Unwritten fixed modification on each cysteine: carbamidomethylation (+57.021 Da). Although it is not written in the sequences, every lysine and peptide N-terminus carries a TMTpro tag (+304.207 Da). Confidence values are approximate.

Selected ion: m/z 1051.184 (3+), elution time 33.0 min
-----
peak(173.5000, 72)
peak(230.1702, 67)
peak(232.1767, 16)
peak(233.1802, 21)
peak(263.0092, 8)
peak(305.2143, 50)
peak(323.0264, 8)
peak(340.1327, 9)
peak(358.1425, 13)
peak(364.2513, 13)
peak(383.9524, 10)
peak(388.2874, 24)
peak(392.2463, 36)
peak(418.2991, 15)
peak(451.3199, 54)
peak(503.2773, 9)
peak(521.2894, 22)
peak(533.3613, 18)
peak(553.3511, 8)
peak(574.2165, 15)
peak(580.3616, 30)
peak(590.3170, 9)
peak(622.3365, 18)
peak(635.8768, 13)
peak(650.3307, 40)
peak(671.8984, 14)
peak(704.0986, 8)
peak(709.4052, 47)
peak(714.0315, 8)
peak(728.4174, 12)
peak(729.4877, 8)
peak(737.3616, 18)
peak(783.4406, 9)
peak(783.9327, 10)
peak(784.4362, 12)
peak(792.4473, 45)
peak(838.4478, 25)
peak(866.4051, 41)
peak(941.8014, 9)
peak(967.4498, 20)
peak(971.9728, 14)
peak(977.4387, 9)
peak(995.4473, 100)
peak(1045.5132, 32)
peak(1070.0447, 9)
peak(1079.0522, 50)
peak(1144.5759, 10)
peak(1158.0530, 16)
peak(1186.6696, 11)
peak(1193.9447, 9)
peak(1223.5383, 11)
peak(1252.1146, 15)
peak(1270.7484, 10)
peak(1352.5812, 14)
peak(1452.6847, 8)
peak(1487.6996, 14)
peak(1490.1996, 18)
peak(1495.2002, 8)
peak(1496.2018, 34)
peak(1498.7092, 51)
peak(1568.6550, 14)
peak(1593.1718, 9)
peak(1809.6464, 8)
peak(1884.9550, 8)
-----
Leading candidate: SEESEEPMETDQNAKEEEK - confident
Cleavages seen: 15 of 18
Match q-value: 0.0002
Observed mass: 3150.530 Da
Marked peaks: intact tag 305.2143, internal EPM-H2O 340.1327, internal EPM 358.1425, a1 364.2513, b1 392.2463, y1 451.3199, b2-H2O 503.2773, b2 521.2894, internal PMETD 574.2165, y2 580.3616, a3 622.3365, y5++ 635.8768, b3 650.3307, y3 709.4052, y7++ 728.4174, b4 737.3616, y8-H2O++ 783.4406, y8-NH3++ 783.9327, y8-NH3++ 13C 784.4362, y8++ 792.4473, y4 838.4478, b5 866.4051, a6 967.4498, b6-H2O 977.4387, b6 995.4473, p-NH3+++ 1045.5132, y13-H2O++ 1070.0447, y13++ 1079.0522, b8 1223.5383, y5 1270.7484, b9 1352.5812, b11 1568.6550

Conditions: Sample: Rattus norvegicus. Recorded for this sample: material: whole brain. The proteins had been digested by trypsin. Acquired on Orbitrap Fusion with HCD.